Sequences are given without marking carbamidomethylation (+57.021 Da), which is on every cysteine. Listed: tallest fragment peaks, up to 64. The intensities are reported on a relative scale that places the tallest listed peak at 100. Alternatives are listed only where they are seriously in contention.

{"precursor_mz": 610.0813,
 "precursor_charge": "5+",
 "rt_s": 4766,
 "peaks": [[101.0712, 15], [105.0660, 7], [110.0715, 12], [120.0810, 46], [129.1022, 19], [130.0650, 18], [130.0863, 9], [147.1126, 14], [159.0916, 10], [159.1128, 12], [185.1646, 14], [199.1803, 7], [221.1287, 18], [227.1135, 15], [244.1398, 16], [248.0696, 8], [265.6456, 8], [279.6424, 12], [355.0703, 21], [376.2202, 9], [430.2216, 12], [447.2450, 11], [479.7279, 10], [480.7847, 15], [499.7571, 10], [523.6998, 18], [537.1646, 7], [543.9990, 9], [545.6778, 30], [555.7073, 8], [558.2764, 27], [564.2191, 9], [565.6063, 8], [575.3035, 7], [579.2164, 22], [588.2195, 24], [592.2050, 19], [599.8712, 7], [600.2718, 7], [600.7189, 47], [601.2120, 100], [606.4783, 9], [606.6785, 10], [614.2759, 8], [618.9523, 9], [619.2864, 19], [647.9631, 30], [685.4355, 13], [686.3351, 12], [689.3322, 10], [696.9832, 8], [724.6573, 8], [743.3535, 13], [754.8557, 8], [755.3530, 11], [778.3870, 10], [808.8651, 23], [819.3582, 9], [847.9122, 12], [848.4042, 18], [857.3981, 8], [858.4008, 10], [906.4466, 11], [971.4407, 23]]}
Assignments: 147.1126 is y1+, 376.2202 is y3+, 689.3322 is y11++, 754.8557 is y12++, 847.9122 is y14++, 565.6063 is y14+++, 618.9523 is y15+++, 971.4407 is y16++, 647.9631 is y16+++, 696.9832 is y17+++, 244.1398 is b2+, 430.2216 is b3+, 558.2764 is b4+, 279.6424 is b4++, 686.3351 is b5+, 743.3535 is b6+, 857.3981 is b7+, 479.7279 is b8++, 129.1022 is y1-H2O+, 130.0863 is y1-NH3+, 227.1135 is b2-NH3+, 606.4783 is prec-H2O^5, 606.6785 is prec-NH3^5, 101.0712 is Imm-Q, 110.0715 is Imm-H, 120.0810 is Imm-F, 159.0916 is Imm-W, 619.2864 is y15+++ iso1, 755.3530 is y12++ iso1
Ranked matches:
  SRWQQGNTFSCSVMHEALHNHYTQK (0.99)
Error: -0.7 ppm; Intensity explained: 42%; Bond coverage: 14 of 24; Measured neutral mass: 3045.370 Da; Order not fixed by the main ion series: S1-R2, S12-V13, H15-Y22, T23-Q24

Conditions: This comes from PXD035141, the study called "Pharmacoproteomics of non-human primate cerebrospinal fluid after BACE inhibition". The analysed material came from Macaca mulatta. Digestion enzyme: trypsin. The mass spectrometer used was Q Exactive, with HCD as the fragmentation method.